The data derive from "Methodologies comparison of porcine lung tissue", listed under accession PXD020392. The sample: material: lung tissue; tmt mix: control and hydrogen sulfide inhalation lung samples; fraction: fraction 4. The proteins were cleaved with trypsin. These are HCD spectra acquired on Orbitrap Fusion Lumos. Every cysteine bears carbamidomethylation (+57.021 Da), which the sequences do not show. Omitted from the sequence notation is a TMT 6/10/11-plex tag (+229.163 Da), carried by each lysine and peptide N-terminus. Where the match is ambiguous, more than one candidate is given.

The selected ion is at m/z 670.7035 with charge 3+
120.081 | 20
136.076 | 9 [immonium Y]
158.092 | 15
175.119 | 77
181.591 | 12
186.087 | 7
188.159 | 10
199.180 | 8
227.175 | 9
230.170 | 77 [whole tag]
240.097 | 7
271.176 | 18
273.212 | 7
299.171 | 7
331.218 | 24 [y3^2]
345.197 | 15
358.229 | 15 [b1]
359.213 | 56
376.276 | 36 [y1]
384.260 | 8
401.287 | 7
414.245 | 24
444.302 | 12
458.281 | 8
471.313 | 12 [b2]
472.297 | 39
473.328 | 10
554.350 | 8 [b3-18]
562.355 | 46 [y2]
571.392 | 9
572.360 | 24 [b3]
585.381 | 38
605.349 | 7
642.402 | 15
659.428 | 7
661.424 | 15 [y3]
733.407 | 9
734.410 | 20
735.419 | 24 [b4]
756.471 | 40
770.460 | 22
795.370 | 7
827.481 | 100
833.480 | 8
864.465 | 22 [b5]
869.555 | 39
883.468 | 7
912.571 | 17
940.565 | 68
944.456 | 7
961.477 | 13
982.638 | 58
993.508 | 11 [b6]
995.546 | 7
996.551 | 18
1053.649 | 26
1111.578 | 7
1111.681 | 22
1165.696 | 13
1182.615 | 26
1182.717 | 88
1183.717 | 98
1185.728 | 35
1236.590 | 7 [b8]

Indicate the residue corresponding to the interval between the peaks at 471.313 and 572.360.
gap=101.047; residue=threonine (T); residue mass=101.048

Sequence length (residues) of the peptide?
Its length is 12 residues.

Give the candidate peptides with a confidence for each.
QLTYEEQDLVWK, secure
Probably mixed in: ELLGQGLLLR, charge 2, m/z 670.93; its peaks: y1 175.119, y3 401.287, b2 472.297, y5 571.392, b3 585.381, b4 642.402, y7 756.471, b5 770.460, b6 827.481, y8 869.555, b7 940.565, y9 982.638, b8 1053.649